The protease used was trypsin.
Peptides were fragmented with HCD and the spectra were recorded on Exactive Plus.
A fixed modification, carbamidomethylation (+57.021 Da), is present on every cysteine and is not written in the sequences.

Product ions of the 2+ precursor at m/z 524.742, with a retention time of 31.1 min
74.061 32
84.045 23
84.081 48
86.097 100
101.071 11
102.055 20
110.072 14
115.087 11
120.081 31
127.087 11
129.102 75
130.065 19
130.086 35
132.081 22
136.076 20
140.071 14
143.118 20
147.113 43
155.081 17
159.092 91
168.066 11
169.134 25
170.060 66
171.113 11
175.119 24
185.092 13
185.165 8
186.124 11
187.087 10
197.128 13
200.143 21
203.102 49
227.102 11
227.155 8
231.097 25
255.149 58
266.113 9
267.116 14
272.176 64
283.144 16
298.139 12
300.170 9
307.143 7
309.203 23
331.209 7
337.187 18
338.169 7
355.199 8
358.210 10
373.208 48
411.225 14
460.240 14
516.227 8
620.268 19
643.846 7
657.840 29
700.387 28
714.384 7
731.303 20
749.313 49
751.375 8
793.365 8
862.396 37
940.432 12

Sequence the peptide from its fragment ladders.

The precursor is at m/z 524.742, its charge is 2+, and its neutral mass is 1047.469 Da.

y ladder from the C-terminus, baseline water + proton = 19.018:
y1 147.113: +128.095 = K
y3 373.208: +226.095 = maybe E + P; order not shown
y4 460.240: +87.032 = S
y5 620.268: +160.028 = C(+57.02)
y6 749.313: +129.045 = E
y7 862.396: +113.083 = L/I
From the last y ion to the whole peptide (MH+): 186.08 = W

Sequence with mass gaps: WLECS[226.095]K. Read L as L or I.

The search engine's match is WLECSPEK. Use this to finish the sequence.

226.095 = PE (calculated 226.095)
The whole peptide comes to 1047.470 Da, against 1047.469 measured.

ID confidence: secure
Ion assignments: imm. L/I = 86.10, imm. W = 159.09, y1-H2O = 129.10, a2 = 272.18, y6 = 749.31, imm. K-NH3 = 84.08, y3 = 373.21, y1 = 147.11, y7 = 862.40, y1-NH3 = 130.09, imm. E-H2O = 84.05, y6-H2O = 731.30, imm. E = 102.06, y5 = 620.27, y4 = 460.24, b2 = 300.17, y3-H2O = 355.20, p-NH3^2+ = 516.23